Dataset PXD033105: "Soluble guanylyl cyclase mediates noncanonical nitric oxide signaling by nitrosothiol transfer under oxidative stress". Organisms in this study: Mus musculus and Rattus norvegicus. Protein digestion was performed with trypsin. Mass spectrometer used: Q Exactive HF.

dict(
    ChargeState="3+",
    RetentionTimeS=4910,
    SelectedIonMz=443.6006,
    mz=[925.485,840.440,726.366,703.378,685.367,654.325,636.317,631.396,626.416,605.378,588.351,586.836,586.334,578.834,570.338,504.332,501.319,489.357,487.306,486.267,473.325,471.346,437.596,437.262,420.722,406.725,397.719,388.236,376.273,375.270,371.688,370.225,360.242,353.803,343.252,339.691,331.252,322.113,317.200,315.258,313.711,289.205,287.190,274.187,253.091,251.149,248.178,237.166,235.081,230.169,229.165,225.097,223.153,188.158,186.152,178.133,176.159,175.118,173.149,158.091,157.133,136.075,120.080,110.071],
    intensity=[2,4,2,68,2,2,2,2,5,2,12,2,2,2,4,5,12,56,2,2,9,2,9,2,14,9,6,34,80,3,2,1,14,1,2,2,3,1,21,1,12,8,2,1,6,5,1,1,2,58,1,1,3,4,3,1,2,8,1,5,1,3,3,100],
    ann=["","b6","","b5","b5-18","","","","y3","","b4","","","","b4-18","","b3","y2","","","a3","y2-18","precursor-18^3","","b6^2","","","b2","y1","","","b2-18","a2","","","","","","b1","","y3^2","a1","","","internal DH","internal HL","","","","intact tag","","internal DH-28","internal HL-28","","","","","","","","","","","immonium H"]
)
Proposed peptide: [TMT6plex]-SAISDHLK[TMT6plex]
Probability correct: 99%
PTMs: a TMT 6/10/11-plex tag on the N-terminus and a TMT 6/10/11-plex tag on K8 | Calculated monoisotopic mass: 1327.7865 Da | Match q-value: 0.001 | Measured neutral mass: 1327.780 Da